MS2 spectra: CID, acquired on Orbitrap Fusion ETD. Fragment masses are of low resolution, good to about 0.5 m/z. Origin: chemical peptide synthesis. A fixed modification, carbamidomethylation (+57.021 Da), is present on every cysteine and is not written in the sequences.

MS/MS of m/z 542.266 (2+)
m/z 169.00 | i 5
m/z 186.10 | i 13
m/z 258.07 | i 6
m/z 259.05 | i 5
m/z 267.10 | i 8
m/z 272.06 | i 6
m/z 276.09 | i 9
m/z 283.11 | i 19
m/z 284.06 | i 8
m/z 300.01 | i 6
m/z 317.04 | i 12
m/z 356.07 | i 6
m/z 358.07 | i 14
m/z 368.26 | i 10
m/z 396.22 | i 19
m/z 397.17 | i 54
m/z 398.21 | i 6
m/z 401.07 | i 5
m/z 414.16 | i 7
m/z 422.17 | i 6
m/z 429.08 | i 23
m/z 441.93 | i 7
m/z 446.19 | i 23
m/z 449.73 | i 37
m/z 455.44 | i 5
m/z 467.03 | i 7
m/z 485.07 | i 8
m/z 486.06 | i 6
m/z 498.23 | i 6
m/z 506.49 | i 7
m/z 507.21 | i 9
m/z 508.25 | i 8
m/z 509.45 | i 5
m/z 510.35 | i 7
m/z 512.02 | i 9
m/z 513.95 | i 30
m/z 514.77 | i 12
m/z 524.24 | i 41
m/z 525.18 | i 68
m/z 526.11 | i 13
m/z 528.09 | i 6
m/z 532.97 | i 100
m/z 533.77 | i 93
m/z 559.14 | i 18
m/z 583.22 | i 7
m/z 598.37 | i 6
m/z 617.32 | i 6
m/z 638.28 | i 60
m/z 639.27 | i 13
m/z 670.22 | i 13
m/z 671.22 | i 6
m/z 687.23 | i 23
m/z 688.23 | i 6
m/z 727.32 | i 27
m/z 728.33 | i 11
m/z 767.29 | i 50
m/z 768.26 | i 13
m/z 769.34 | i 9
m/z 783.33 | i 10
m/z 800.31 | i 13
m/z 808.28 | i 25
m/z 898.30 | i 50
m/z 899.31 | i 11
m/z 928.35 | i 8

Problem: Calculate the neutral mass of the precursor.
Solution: First m/z − 1.00728, then × 2: 1082.517 Da.

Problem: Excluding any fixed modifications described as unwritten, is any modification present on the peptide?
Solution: Modifications to report: none.

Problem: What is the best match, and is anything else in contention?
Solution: ANMELQLQH (99%)

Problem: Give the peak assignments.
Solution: y2 284.06 | y3 397.17 | y4 525.18 | y5 638.28 | y6 767.29 | y7 898.30 | y7²⁺ 449.73 | b2 186.10 | b3 317.04 | b4 446.19 | b5 559.14 | b6 687.23 | b7 800.31 | b8 928.35 | y2-NH3 267.10 | b2-NH3 169.00 | b3-NH3 300.01 | b4-NH3 429.08 | b6-NH3 670.22 | b7-NH3 783.33 | y4-H2O or y8²⁺ 507.21 | precursor-H2O²⁺ 532.97 | y3 iso1 398.21 | y4 iso1 526.11 | y5 iso1 639.27 | b6-NH3 iso1 671.22 | b6 iso1 688.23 | y6 iso1 768.26 | y7 iso1 899.31

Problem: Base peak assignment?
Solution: Ion precursor-H2O²⁺ is the peak at m/z 532.97: the whole peptide after loss of water.

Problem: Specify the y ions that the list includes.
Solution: y2, y3, y4, y5, y6 and y7.

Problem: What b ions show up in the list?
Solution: b2, b3, b4, b5, b6, b7 and b8.

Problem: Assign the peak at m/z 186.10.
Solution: Ion: b2. m/z: 186.10. Corresponds to the first 2 residues (AN), charge 1+.